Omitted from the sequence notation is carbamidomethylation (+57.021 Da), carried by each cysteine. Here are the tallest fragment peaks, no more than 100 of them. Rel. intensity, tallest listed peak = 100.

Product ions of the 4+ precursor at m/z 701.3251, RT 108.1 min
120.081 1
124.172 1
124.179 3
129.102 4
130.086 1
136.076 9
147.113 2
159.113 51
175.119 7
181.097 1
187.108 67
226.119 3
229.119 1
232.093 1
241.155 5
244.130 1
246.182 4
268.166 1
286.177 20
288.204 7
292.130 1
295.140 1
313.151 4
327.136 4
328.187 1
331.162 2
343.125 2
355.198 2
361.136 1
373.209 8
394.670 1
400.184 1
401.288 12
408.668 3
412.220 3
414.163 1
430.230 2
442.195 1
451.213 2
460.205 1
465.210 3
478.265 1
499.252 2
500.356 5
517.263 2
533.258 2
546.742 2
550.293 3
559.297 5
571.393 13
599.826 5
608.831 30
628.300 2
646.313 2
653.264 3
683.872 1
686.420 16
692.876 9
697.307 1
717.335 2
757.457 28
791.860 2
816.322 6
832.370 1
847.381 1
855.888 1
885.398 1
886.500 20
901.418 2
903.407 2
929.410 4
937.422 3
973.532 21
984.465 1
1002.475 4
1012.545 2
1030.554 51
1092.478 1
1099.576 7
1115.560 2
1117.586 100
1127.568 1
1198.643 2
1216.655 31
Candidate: HRDEDYIYQEELEEYEKN[Deamidated]GDVK
How sure: 85%
Modified residues: deamidation on N18
Molecular formula: C121H176N30O47
Monoisotopic mass: 2801.2304 Da
Bond coverage: 8 of 21
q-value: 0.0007
Interpreted peaks: 136.076 is immonium Y | 816.322 is b6 | 929.410 is b7 | 246.182 is y2 | 327.136 is b5++ | 129.102 is y1-H2O | 653.264 is b5 | 408.668 is b6++ | 937.422 is y15++ | 465.210 is b7++ | 147.113 is y1 | 533.258 is y5 | 791.860 is y13++ | 546.742 is b8++ | 717.335 is y17+++ | 901.418 is a7 | 855.888 is y14++ | 847.381 is y14-NH3++ | 1092.478 is b8 | 130.086 is y1-NH3

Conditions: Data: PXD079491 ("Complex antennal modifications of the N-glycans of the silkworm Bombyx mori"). Sample source (organism): Bombyx mori. Sample conditions: extract: HILIC glycopeptide enrichment, trypsin in-solution digest. Digestion enzyme: trypsin. The fragmentation method was HCD, and the measurements were made on Q Exactive HF.